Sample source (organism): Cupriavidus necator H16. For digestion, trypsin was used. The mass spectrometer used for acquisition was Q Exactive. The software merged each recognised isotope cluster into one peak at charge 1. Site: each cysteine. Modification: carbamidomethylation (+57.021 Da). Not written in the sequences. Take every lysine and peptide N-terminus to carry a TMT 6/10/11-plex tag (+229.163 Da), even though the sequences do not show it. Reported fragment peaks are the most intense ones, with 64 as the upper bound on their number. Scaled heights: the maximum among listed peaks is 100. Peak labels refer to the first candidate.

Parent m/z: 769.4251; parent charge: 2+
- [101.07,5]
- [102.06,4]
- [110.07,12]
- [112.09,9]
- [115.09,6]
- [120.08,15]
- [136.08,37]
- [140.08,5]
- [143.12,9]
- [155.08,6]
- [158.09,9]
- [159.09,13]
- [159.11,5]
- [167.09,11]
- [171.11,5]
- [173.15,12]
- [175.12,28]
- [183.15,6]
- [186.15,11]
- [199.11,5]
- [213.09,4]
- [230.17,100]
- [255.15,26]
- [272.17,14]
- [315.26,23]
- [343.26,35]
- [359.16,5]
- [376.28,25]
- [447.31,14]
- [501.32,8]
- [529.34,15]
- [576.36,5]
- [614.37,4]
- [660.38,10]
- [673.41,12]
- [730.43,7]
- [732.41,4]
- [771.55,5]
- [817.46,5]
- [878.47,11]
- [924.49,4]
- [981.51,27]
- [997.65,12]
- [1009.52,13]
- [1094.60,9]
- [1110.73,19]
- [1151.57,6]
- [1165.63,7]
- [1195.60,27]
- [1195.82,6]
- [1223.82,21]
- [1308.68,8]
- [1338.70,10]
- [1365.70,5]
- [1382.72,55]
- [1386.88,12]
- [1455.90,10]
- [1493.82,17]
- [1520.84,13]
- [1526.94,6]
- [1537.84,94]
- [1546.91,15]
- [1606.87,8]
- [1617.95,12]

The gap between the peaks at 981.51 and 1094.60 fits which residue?
Taking the difference yields 113.09, in agreement with leucine or isoleucine (L/I), residue mass 113.08.

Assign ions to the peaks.
175.12: y1
272.17: y2
614.37: y6
878.47: y8
1009.52: y9
1195.60: y10
343.26: b1
529.34: b2
660.38: b3
924.49: b5
981.51: b6
1094.60: b7
1165.63: b8
158.09: y1-NH3
255.15: y2-NH3
315.26: a1
1537.84: prec
112.09: Imm-R-NH3
136.08: Imm-Y
159.09: Imm-W
230.17: intact tag

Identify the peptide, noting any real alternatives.
LWMTYGLATPR (prob. 99%)